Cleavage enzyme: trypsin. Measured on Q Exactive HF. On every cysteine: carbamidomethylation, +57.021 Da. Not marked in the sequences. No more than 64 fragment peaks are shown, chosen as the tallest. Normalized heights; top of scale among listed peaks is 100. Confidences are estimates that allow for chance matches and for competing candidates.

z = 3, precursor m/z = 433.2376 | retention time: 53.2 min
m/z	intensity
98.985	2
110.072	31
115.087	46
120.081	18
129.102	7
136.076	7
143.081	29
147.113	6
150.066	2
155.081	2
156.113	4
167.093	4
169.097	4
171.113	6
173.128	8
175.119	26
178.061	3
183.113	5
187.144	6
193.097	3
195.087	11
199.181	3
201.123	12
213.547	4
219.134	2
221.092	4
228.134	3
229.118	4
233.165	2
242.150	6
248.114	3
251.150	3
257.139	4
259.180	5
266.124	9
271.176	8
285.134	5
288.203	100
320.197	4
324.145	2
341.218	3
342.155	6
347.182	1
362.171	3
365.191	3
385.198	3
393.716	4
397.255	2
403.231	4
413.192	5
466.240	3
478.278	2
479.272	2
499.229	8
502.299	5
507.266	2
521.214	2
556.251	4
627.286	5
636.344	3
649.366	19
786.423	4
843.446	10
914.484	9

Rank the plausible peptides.
AAAGIAGHFVDIR
Chance of being right: 0.99

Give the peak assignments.
175.119: y1+, 288.203: y2+, 403.231: y3+, 502.299: y4+, 649.366: y5+, 786.423: y6+, 393.716: y6++, 843.446: y7+, 914.484: y8+, 143.081: b2+, 271.176: y2-NH3+, 115.087: a2+, 167.093: int(GH-CO), 171.113: int(GI), 195.087: int(GH), 201.123: int(DI-CO), 229.118: int(DI), 242.150: int(AGI), 257.139: int(HF-CO), 266.124: int(AGH), 285.134: int(HF), 342.155: int(GHF), 362.171: int(FVD), 413.192: int(AGHF), 499.229: int(HFVD), 110.072: H immonium, 120.081: F immonium

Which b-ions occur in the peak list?
b2.

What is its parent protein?
3-isopropylmalate dehydratase (LEU1, P07264), residues 465 to 477.

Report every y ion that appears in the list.
y1, y2, y3, y4, y5, y6, y7 and y8.

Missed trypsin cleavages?
Count: 0.